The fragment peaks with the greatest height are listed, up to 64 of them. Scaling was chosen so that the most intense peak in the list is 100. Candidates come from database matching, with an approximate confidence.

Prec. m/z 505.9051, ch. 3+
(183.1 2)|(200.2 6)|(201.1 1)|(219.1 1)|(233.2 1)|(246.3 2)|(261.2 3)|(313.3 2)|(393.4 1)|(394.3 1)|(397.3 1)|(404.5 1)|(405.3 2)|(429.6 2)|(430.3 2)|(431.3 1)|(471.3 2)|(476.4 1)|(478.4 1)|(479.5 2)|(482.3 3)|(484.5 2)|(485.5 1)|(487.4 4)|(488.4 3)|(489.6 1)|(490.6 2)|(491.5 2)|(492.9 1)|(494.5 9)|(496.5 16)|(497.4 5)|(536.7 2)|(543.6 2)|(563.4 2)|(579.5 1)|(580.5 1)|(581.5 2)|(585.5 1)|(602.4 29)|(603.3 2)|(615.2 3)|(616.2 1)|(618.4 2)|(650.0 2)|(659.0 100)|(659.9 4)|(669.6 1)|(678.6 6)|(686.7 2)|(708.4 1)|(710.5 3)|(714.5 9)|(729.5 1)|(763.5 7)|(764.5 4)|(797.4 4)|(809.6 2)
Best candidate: none found
Observed mass: 1514.693 Da

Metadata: Sample from Homo sapiens. The sample: strain: HEK293T; material: cells; treatment: bait: MALAT1-targeting guide RNA; method: CARPID proximity labelling, LC-MS/MS. The protease here was trypsin. Low-resolution MS/MS; allow 0.5 m/z on fragment masses.